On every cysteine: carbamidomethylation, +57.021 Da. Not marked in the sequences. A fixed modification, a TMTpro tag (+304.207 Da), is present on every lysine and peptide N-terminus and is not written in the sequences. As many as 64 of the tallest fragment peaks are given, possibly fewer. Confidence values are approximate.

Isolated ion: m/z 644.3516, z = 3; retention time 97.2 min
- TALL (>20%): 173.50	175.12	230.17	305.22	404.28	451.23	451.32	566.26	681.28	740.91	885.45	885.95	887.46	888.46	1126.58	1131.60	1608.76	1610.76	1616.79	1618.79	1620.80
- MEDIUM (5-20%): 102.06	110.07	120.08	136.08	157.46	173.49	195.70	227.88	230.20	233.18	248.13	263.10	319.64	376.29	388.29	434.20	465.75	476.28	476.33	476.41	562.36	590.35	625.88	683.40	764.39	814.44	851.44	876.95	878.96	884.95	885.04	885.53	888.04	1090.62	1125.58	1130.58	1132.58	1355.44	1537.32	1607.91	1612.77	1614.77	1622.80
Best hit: VGELKDDDFER [very high, 99%]
PTMs: only the fixed ones
Chemical formula: C72[13C]14H137N17[15N]4O28
Mass error: +1.9 ppm
Matched intensity: 33%
Cleavages seen: 7 of 10
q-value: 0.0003
Protein match: Dual specificity mitogen-activated protein kinase kinase 2 (Map2k2, Q63932)
Measured neutral mass: 1930.033 Da
Matched peaks:
| m/z | ion |
|---|---|
| 175.12 | y1 +R |
| 451.23 | y3 +FE |
| 566.26 | y4 +D |
| 681.28 | y5 +D |
| 764.39 | y10 2+ |
| 404.28 | b1 +V |
| 590.35 | b3 +GE |
| 625.88 | b6 2+ +LKD |
| 683.40 | b7 2+ +D |
| 740.91 | b8 2+ +D |
| 814.44 | b9 2+ +F |
| 434.20 | y3-NH3 |
| 376.29 | a1 |
| 562.36 | a3 |
| 102.06 | imm. E |
| 120.08 | imm. F |
| 305.22 | cleaved tag |

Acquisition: Species sampled: Mus musculus. Cleavage enzyme: trypsin. Which instrument and fragmentation? Orbitrap Fusion and HCD.